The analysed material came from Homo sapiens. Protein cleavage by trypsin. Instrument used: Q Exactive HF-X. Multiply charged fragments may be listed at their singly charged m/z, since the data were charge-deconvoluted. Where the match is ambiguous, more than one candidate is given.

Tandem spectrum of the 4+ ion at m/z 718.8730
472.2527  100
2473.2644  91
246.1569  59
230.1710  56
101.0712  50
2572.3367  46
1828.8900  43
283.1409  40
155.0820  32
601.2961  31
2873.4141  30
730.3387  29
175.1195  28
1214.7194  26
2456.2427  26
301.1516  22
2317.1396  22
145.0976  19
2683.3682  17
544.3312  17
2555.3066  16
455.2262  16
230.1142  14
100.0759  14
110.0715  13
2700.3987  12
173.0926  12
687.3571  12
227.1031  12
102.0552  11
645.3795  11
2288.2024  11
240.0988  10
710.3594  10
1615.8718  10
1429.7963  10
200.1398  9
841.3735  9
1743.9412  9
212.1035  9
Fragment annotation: 101.0712: immonium Q; 102.0552: immonium E; 145.0976: a2; 155.0820: b2-H2O; 173.0926: b2; 175.1195: y1; 212.1035: internal-TQ-H2O; 227.1031: internal-EP; 230.1142: internal-TQ; 230.1710: cleaved tag; 246.1569: y2; 283.1409: b3-H2O; 301.1516: b3; 455.2262: y4-NH3; 472.2527: y4; 544.3312: internal-GEK[TMT6plex]; 601.2961: y5; 645.3795: internal-GEK[TMT6plex]T; 730.3387: y6; 841.3735: y7-NH3; 1828.8900: y14; 2456.2427: y18-NH3; 2473.2644: y18; 2555.3066: y19-NH3; 2572.3367: y19; 2683.3682: y20-NH3; 2700.3987: y20
Peptide call: ATQVGEK[TMT6plex]TPK[TMT6plex]DESANQEEPEAR - 90%
Mods: a TMT 6/10/11-plex tag on K7 and a TMT 6/10/11-plex tag on K10
Calculated mass: 2871.4616 Da
Measured neutral mass: 2871.463 Da
Stretches of unproven order: A1-T2, G5-T8, P9-Q16, P19-E20